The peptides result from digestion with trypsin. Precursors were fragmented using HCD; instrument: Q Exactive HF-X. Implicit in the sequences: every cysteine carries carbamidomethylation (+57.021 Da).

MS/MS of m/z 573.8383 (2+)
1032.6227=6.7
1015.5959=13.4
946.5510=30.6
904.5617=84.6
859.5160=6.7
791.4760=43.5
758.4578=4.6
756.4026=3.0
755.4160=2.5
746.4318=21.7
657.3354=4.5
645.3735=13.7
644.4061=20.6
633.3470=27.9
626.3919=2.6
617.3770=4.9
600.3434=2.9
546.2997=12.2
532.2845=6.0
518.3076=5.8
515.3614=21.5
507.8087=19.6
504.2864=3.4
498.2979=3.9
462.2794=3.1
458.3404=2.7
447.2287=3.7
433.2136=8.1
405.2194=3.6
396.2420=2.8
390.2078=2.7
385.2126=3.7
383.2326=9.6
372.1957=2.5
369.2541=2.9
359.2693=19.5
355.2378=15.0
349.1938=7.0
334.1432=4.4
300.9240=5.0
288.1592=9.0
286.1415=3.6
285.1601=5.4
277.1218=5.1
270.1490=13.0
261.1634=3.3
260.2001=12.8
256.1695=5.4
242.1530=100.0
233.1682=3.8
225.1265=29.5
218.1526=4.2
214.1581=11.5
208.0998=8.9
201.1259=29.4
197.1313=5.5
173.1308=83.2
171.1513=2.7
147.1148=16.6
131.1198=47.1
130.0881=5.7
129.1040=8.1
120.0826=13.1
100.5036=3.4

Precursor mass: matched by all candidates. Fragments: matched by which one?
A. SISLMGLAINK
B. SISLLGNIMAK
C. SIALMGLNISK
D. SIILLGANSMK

B.

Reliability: 99%
Peak annotations: a2 = 173.1308, y9 = 946.5510, b2 = 201.1259, y6 = 633.3470, y7 = 746.4318, y1 = 147.1148, b3-H2O = 270.1490, b4-H2O = 383.2326, b3 = 288.1592, y1-H2O = 129.1040, y3 = 349.1938, y8 = 859.5160, y1-NH3 = 130.0881, internal-LGN = 285.1601, y2 = 218.1526, y4 = 462.2794